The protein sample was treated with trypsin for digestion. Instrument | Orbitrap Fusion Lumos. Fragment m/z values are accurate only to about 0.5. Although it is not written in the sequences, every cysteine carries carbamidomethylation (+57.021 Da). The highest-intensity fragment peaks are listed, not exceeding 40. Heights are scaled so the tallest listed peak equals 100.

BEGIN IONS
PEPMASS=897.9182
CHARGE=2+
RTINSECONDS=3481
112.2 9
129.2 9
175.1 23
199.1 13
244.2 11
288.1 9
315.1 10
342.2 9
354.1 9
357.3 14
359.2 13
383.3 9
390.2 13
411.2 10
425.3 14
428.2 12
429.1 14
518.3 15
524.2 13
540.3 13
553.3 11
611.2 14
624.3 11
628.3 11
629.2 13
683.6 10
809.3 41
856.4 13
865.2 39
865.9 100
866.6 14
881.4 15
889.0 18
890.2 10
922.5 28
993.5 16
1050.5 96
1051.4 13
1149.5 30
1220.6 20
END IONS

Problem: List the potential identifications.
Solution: QDDSEAVGALGQAYSQR
Match probability: 0.99

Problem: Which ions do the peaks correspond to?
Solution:
175.1  y_1
342.2  b_3-NH3
359.2  b_3
390.2  y_3
428.2  b_4-H2O
429.1  b_4-NH3
553.3  y_4
611.2  y_12²⁺
624.3  y_5
628.3  b_6-H2O
629.2  b_6-NH3
809.3  y_7
889.0  parent-H2O²⁺
922.5  y_8
993.5  y_9
1050.5  y_10
1051.4  y_10 M+1
1149.5  y_11
1220.6  y_12

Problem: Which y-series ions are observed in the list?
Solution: y1, y3, y4, y5, y7, y8, y9, y10, y11 and y12.

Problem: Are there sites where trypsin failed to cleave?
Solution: None present.

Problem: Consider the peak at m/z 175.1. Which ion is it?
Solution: mz=175.1; ion=y_1; description=the last residue (R), charge 1+

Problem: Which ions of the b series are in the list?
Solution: b3.